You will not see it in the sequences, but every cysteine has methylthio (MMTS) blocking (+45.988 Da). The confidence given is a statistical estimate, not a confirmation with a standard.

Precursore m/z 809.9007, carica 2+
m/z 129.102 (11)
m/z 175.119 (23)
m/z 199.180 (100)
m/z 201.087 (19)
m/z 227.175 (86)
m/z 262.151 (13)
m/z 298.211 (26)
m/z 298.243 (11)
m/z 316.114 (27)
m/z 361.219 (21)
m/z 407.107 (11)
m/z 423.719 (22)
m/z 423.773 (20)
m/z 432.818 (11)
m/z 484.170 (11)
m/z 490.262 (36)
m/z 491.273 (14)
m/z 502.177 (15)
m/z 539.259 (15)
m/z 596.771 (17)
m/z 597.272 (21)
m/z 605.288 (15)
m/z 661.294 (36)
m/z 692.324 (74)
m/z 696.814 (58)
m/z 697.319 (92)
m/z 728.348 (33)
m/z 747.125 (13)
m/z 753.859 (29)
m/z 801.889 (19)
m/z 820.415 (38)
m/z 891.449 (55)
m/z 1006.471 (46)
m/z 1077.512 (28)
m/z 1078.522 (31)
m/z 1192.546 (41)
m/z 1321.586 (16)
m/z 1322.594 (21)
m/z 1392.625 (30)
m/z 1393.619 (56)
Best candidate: LLAEDADAKSDEVSR [99%]
Precursor error: +1.4 ppm; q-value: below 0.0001
Fragment assignments: 175.119 is y1 | 262.151 is y2 | 361.219 is y3 | 490.262 is y4 | 605.288 is y5 | 692.324 is y6 | 820.415 is y7 | 891.449 is y8 | 1006.471 is y9 | 1077.512 is y10 | 539.259 is y10++ | 1192.546 is y11 | 596.771 is y11++ | 1321.586 is y12 | 661.294 is y12++ | 1392.625 is y13 | 696.814 is y13++ | 227.175 is b2 | 298.211 is b3 | 728.348 is b7 | 199.180 is a2 | 201.087 is internal AE | 316.114 is internal AED | 597.272 is y11++ 13C | 697.319 is y13++ 13C | 1078.522 is y10 13C | 1322.594 is y12 13C

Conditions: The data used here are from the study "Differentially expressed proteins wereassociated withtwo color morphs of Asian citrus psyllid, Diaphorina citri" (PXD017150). The material is from Diaphorina citri. Whole psyllids cryoground, TCA/acetone precipitation, urea/TEAB resuspension, DTT reduction, MMTS alkylation, trypsin digestion, MCX SPE cleanup; LC-MS/MS on a Q Exactive. enzyme=trypsin. Source instrument: Q Exactive.